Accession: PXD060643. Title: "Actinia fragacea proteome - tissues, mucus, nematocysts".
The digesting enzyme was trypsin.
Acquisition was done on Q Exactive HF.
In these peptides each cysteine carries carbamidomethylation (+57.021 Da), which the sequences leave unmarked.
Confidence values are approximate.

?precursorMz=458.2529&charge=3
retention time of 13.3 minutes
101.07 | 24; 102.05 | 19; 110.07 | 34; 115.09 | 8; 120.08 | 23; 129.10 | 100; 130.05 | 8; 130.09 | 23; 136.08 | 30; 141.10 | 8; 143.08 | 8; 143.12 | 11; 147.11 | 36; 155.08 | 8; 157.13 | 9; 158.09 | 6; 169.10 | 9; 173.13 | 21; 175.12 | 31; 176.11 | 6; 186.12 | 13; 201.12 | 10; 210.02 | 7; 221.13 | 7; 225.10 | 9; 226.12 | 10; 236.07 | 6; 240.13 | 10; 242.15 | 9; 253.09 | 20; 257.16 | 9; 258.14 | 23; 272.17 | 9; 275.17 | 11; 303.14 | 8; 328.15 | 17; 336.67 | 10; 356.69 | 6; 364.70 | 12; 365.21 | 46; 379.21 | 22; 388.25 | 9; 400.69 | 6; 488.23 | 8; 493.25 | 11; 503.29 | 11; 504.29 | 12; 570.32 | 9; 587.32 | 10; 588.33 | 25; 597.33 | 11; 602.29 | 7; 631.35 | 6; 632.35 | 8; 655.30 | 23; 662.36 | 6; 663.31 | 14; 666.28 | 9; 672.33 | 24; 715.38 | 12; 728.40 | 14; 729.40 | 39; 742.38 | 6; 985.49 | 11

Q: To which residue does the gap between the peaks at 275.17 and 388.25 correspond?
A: Gap: 113.08 | Match: leucine or isoleucine (L/I) | Residue mass: 113.08

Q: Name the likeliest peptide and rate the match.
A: KREEEIEALQK
Probability correct: 99%
Also possible: none close

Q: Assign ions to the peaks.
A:
101.07: Imm-Q
102.05: Imm-E
129.10: y1-H2O
130.09: y1-NH3
147.11: y1
257.16: y2-H2O
258.14: y2-NH3
275.17: y2
328.15: b5-NH3^2+
336.67: b5^2+
388.25: y3
493.25: b8^2+
570.32: y5-H2O
588.33: y5
655.30: b5-NH3
672.33: b5
985.49: b8

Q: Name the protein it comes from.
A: Coiled-coil domain-containing protein 22 homolog (LOC116292606, A0A6P8HHD1, Actinia tenebrosa), residues 341 to 351.

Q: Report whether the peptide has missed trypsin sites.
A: 2 in total, after K1 and R2.

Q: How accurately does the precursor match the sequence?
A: Error +0.8 ppm vs. calculated m/z 458.2525.

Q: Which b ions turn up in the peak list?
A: b5 and b8.